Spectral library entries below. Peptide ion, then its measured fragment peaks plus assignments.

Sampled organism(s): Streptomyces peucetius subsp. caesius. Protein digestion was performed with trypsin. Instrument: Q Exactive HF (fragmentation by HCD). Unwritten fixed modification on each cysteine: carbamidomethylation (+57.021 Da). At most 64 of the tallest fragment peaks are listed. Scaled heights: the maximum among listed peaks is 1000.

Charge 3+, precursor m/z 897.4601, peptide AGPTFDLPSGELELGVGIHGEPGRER
mz 197.13 intensity 29
mz 199.11 intensity 97 <int(PT)>
mz 216.14 intensity 26
mz 226.12 intensity 32 <b3>
mz 228.13 intensity 34
mz 231.11 intensity 38
mz 238.12 intensity 107 <int(GPT-H2O)>
mz 244.17 intensity 26
mz 256.13 intensity 53 <int(GPT)>
mz 299.17 intensity 34 <a4>
mz 301.51 intensity 42
mz 304.16 intensity 25 <y2>
mz 309.16 intensity 116 <b4-H2O>
mz 327.17 intensity 35 <b4>
mz 328.17 intensity 49
mz 364.15 intensity 35 <int(TFD)>
mz 371.16 intensity 28 <int(PSGE)>
mz 406.17 intensity 28
mz 411.20 intensity 55
mz 428.23 intensity 47
mz 429.22 intensity 25
mz 443.19 intensity 28
mz 446.24 intensity 28
mz 456.23 intensity 89 <b5-H2O>
mz 458.24 intensity 65
mz 461.20 intensity 225 <int(PTFD)>
mz 500.22 intensity 31
mz 518.23 intensity 41
mz 529.27 intensity 29
mz 546.29 intensity 27
mz 553.24 intensity 26
mz 556.28 intensity 26
mz 571.25 intensity 54 <b6-H2O>
mz 589.26 intensity 36 <b6>
mz 597.31 intensity 36 <y5-NH3>
mz 613.29 intensity 32
mz 614.34 intensity 176 <y5>
mz 674.35 intensity 27 <a7>
mz 684.33 intensity 43 <b7-H2O>
mz 688.88 intensity 50 <y13++>
mz 702.34 intensity 33 <b7>
mz 726.37 intensity 25
mz 753.39 intensity 37 <y14++>
mz 783.38 intensity 29 <y7-NH3>
mz 809.93 intensity 66 <y15++>
mz 866.44 intensity 37
mz 902.97 intensity 38 <y17++>
mz 937.46 intensity 27 <y8>
mz 946.48 intensity 60 <y18++>
mz 946.99 intensity 83 <y18++ isotope>
mz 986.01 intensity 59 <y19-H2O++>
mz 986.51 intensity 126 <y19-NH3++>
mz 987.49 intensity 44
mz 995.01 intensity 1000 <y19++>
mz 1042.54 intensity 38 <y20-H2O++>
mz 1051.55 intensity 292 <y20++>
mz 1100.55 intensity 41 <y21-NH3++>
mz 1107.55 intensity 26 <y10>
mz 1109.07 intensity 221 <y21++>
mz 1174.08 intensity 26 <y22-NH3++>
mz 1182.61 intensity 179 <y22++>
mz 1233.12 intensity 46 <y23++>
mz 1375.69 intensity 49
mz 1488.76 intensity 26 <y14-NH3>
Certainty: 99%

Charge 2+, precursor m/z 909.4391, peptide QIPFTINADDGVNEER
mz 129.07 intensity 252
mz 129.10 intensity 69
mz 136.08 intensity 40
mz 152.11 intensity 47
mz 158.09 intensity 50 <y1-NH3>
mz 169.13 intensity 178
mz 175.12 intensity 224 <y1>
mz 175.19 intensity 37
mz 186.09 intensity 38 <int(NA)>
mz 187.14 intensity 115 <int(TI-CO)>
mz 196.14 intensity 447
mz 197.13 intensity 511 <int(TI-H2O)>
mz 214.16 intensity 1000 <a2>
mz 215.14 intensity 41 <int(TI)>
mz 217.13 intensity 618 <int(PF-CO)>
mz 224.14 intensity 231 <b2-H2O>
mz 224.47 intensity 69
mz 225.12 intensity 35 <b2-NH3>
mz 242.15 intensity 217 <b2>
mz 245.13 intensity 469 <int(PF)>
mz 249.12 intensity 85 <int(FT)>
mz 300.17 intensity 36
mz 302.15 intensity 98
mz 304.16 intensity 198 <y2>
mz 318.18 intensity 65
mz 322.18 intensity 61 <b3-NH3>
mz 328.17 intensity 578 <int(PFT-H2O)>
mz 346.18 intensity 651 <int(PFT)>
mz 413.25 intensity 94
mz 431.27 intensity 80
mz 433.21 intensity 37 <y3>
mz 441.25 intensity 154
mz 459.26 intensity 69 <int(IPFT)>
mz 510.27 intensity 68
mz 547.25 intensity 133 <y4>
mz 552.28 intensity 59
mz 556.28 intensity 86
mz 570.30 intensity 39 <b5-NH3>
mz 573.31 intensity 58 <int(PFTIN)>
mz 627.32 intensity 37
mz 644.34 intensity 53 <int(PFTINA)>
mz 646.32 intensity 35 <y5>
mz 703.34 intensity 778 <y6>
mz 703.48 intensity 34
mz 759.36 intensity 46
mz 779.86 intensity 98 <y14-H2O++>
mz 780.36 intensity 106 <y14-NH3++>
mz 788.86 intensity 169 <y14++>
mz 818.37 intensity 375 <y7>
mz 827.89 intensity 34
mz 874.39 intensity 38
mz 900.43 intensity 68 <prec-H2O++>
mz 933.39 intensity 421 <y8>
mz 985.44 intensity 47
mz 1004.43 intensity 411 <y9>
mz 1101.44 intensity 136 <y10-NH3>
mz 1118.47 intensity 903 <y10>
mz 1231.55 intensity 432 <y11>
mz 1315.59 intensity 34 <y12-NH3>
mz 1332.60 intensity 561 <y12>
mz 1479.67 intensity 121 <y13>
mz 1558.71 intensity 37 <y14-H2O>
mz 1559.69 intensity 67 <y14-NH3>
mz 1576.73 intensity 943 <y14>
Certainty: 99%

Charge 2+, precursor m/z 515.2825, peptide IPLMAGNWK
mz 72.08 intensity 34
mz 78.48 intensity 31
mz 84.08 intensity 60 <immonium K-NH3>
mz 86.10 intensity 671 <immonium L/I>
mz 91.04 intensity 18
mz 98.06 intensity 29
mz 108.39 intensity 17
mz 110.07 intensity 22
mz 122.03 intensity 16
mz 126.05 intensity 22
mz 129.10 intensity 80 <y1-H2O>
mz 130.09 intensity 52 <y1-NH3>
mz 143.12 intensity 23
mz 147.11 intensity 109 <y1>
mz 159.09 intensity 89 <immonium W>
mz 169.13 intensity 46
mz 175.12 intensity 33
mz 183.15 intensity 1000 <a2>
mz 187.57 intensity 17
mz 211.14 intensity 717 <b2>
mz 217.14 intensity 43
mz 243.11 intensity 38 <int(AGN)>
mz 288.20 intensity 16
mz 301.50 intensity 62
mz 308.67 intensity 20
mz 316.17 intensity 34 <y2-NH3>
mz 323.53 intensity 19
mz 324.23 intensity 49 <b3>
mz 333.19 intensity 119 <y2>
mz 333.71 intensity 18
mz 342.19 intensity 77 <int(PLM)>
mz 374.15 intensity 39
mz 401.20 intensity 34
mz 429.19 intensity 28 <int(AGNW)>
mz 447.23 intensity 40 <y3>
mz 458.74 intensity 321 <y8++>
mz 469.22 intensity 27
mz 487.23 intensity 38 <y4-NH3>
mz 504.26 intensity 133 <y4>
mz 532.24 intensity 26
mz 538.94 intensity 23
mz 543.20 intensity 19
mz 558.27 intensity 22 <y5-NH3>
mz 560.23 intensity 34
mz 567.26 intensity 36
mz 575.29 intensity 354 <y5>
mz 673.31 intensity 20
mz 706.33 intensity 688 <y6>
mz 819.42 intensity 354 <y7>
mz 916.47 intensity 96 <y8>
Certainty: 99%

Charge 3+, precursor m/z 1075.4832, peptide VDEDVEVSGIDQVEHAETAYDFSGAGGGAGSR
mz 229.12 intensity 225 <int(VE)>
mz 244.09 intensity 87 <int(DQ)>
mz 245.08 intensity 498 <int(DE)>
mz 269.15 intensity 100
mz 298.14 intensity 170
mz 301.50 intensity 102
mz 319.17 intensity 116 <y3>
mz 326.13 intensity 181 <b3-H2O>
mz 328.19 intensity 104 <int(VEV)>
mz 342.09 intensity 87 <int(DED-H2O)>
mz 344.14 intensity 594 <b3>
mz 360.10 intensity 929 <int(DED)>
mz 373.17 intensity 93 <int(EVSG)>
mz 413.17 intensity 84
mz 431.18 intensity 182 <a4>
mz 441.16 intensity 212 <b4-H2O>
mz 443.21 intensity 129 <int(DVEV)>
mz 447.23 intensity 85 <y5>
mz 455.18 intensity 102
mz 459.17 intensity 1000 <b4>
mz 473.19 intensity 141 <int(EDVE)>
mz 504.25 intensity 142 <y6>
mz 513.22 intensity 106
mz 530.25 intensity 267 <a5>
mz 558.24 intensity 220 <b5>
mz 561.27 intensity 434 <y7>
mz 570.20 intensity 115
mz 588.22 intensity 318
mz 600.30 intensity 88
mz 632.31 intensity 147 <y8>
mz 669.27 intensity 100 <b6-H2O>
mz 687.28 intensity 427 <b6>
mz 689.33 intensity 487 <y9>
mz 776.36 intensity 516 <y10>
mz 786.35 intensity 111 <b7>
mz 855.89 intensity 150 <y18++>
mz 866.40 intensity 124
mz 923.43 intensity 842 <y11>
mz 937.43 intensity 147
mz 1025.45 intensity 145 <y21-NH3++>
mz 1033.96 intensity 96 <y21++>
mz 1038.46 intensity 498 <y12>
mz 1066.50 intensity 125
mz 1067.49 intensity 89
mz 1091.97 intensity 144
mz 1165.54 intensity 112
mz 1176.54 intensity 249 <y24++>
mz 1177.51 intensity 182
mz 1201.52 intensity 493 <y13>
mz 1211.53 intensity 107 <y25-NH3++>
mz 1220.05 intensity 374 <y25++>
mz 1269.58 intensity 223 <y26++>
mz 1272.56 intensity 302 <y14>
mz 1325.08 intensity 128 <y27-H2O++>
mz 1325.61 intensity 143 <y27-NH3++>
mz 1334.11 intensity 262 <y27++>
mz 1335.09 intensity 161
mz 1373.61 intensity 485 <y15>
mz 1502.65 intensity 357 <y16>
mz 1516.64 intensity 88 <b31-H2O++>
mz 1517.65 intensity 91
mz 1573.70 intensity 464 <y17>
mz 1710.75 intensity 334 <y18>
mz 1839.80 intensity 272 <y19>
Certainty: 99%

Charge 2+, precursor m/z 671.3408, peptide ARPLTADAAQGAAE
mz 101.07 intensity 305 <immonium Q>
mz 110.07 intensity 252
mz 115.09 intensity 141
mz 120.08 intensity 453
mz 129.10 intensity 521
mz 130.05 intensity 169 <y1-H2O>
mz 130.09 intensity 189
mz 134.79 intensity 138
mz 144.94 intensity 137
mz 147.11 intensity 145
mz 148.06 intensity 657 <y1>
mz 175.12 intensity 679
mz 183.15 intensity 161 <int(PL-CO)>
mz 184.06 intensity 165
mz 186.09 intensity 262 <int(QG)>
mz 200.10 intensity 384 <int(AQ)>
mz 201.09 intensity 228 <y2-H2O>
mz 211.12 intensity 204 <b2-NH3>
mz 211.14 intensity 143 <int(PL)>
mz 219.10 intensity 729 <y2>
mz 224.13 intensity 704
mz 228.15 intensity 214 <b2>
mz 240.10 intensity 175
mz 244.17 intensity 293
mz 257.12 intensity 165 <int(AQG)>
mz 272.17 intensity 1000
mz 301.50 intensity 356
mz 357.34 intensity 177
mz 369.19 intensity 199
mz 386.22 intensity 235
mz 398.72 intensity 648 <b8++>
mz 434.24 intensity 310 <b9++>
mz 485.49 intensity 152
mz 503.24 intensity 332
mz 517.77 intensity 184 <b11-H2O++>
mz 526.78 intensity 928 <b11++>
mz 662.33 intensity 174 <prec-H2O++>
mz 719.32 intensity 254
mz 725.39 intensity 913 <b7>
mz 796.43 intensity 571 <b8>
mz 867.47 intensity 706 <b9>
mz 879.34 intensity 285
mz 994.37 intensity 181
mz 995.53 intensity 336 <b10>
mz 1052.55 intensity 240 <b11>
mz 1095.58 intensity 231
mz 1123.59 intensity 326 <b12>
Certainty: 99%